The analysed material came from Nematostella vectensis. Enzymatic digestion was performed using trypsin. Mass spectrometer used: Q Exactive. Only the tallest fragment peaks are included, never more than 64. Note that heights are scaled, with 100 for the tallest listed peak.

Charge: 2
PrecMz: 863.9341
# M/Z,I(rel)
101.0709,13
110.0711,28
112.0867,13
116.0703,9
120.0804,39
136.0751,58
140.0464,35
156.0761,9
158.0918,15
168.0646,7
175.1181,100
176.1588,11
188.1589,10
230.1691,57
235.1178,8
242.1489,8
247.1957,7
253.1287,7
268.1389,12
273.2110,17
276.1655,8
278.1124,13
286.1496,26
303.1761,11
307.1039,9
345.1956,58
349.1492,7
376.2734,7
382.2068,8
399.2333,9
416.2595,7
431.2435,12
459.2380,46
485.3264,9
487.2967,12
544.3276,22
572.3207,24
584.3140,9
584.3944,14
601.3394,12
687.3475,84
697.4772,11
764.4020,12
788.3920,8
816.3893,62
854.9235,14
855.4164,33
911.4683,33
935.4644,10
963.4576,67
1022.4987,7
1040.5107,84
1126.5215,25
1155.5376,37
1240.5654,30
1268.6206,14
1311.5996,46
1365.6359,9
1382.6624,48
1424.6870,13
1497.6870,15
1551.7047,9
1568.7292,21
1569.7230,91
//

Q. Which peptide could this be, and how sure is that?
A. [+229.1629]-DNIDEFYNALQR
Chance of being right: 99%

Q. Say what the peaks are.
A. 101.0709 Q immonium | 112.0867 R-NH3 immonium | 120.0804 F immonium | 136.0751 Y immonium | 158.0918 y1-NH3 | 175.1181 y1 | 230.1691 whole tag | 242.1489 int(LQ) | 278.1124 int(YN) | 286.1496 y2-NH3 | 303.1761 y2 | 345.1956 b1 | 349.1492 int(YNA) | 399.2333 y3-NH3 | 416.2595 y3 | 431.2435 a2 | 459.2380 b2 | 487.2967 y4 | 544.3276 a3 | 572.3207 b3 | 584.3140 y5-NH3 | 601.3394 y5 | 687.3475 b4 | 764.4020 y6 | 788.3920 a5 | 816.3893 b5 | 854.9235 precursor-H2O++ | 855.4164 precursor-NH3++ | 911.4683 y7 | 935.4644 a6 | 963.4576 b6 | 1022.4987 y8-H2O | 1040.5107 y8 | 1126.5215 b7 | 1155.5376 y9 | 1240.5654 b8 | 1268.6206 y10 | 1311.5996 b9 | 1365.6359 y11-NH3 | 1382.6624 y11 | 1424.6870 b10

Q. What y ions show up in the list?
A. y1, y2, y3, y4, y5, y6, y7, y8, y9, y10 and y11.